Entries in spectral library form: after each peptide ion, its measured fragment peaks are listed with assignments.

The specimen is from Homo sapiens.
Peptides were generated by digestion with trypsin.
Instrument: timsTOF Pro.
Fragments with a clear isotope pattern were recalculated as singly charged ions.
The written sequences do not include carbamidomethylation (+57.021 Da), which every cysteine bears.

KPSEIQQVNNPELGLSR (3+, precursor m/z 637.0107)
340.188 0.03 "int. PEL"
350.690 0.03
353.177 0.02
365.149 0.02
375.226 0.02
415.227 0.02 "y4-17"
426.217 0.04
432.256 0.17 "y4"
442.229 0.04 "b4"
447.239 0.02 "b8-17^2"
455.756 0.02 "b8^2"
456.253 0.03
487.724 0.02
491.746 0.02 "y9-17^2"
522.261 0.02
527.308 0.02
532.775 0.02
540.264 0.02
545.338 0.20 "y5"
555.313 0.09 "b5"
576.299 0.02
597.316 0.02
622.303 0.02
625.248 0.02
656.370 0.03 "y6-18"
669.351 0.02 "y12-17^2"
674.382 0.13 "y6"
679.319 0.02
682.852 0.02 "b12^2"
683.370 0.24 "b6"
700.387 0.03
701.410 0.03
731.383 0.02
737.391 0.02
747.374 0.02
754.430 0.02
771.437 1.00 "y7"
782.410 0.03
795.411 0.02
811.433 0.30 "b7"
867.469 0.02 "y8-18"
869.455 0.02
874.951 0.02
885.478 0.20 "y8"
891.383 0.02
894.489 0.02
910.501 0.14 "b8"
927.530 0.02
928.515 0.02
965.482 0.02
999.526 0.22 "y9"
1010.503 0.03
1024.552 0.15 "b9"
1093.570 0.05
1121.567 0.15 "b10-17"
1138.583 0.12 "b10"
1138.596 0.07
1201.578 0.04
1235.661 0.02
1332.611 0.02
1774.937 0.04
1873.974 0.10
1875.960 0.07
1891.992 0.26
Certainty: confident, 99%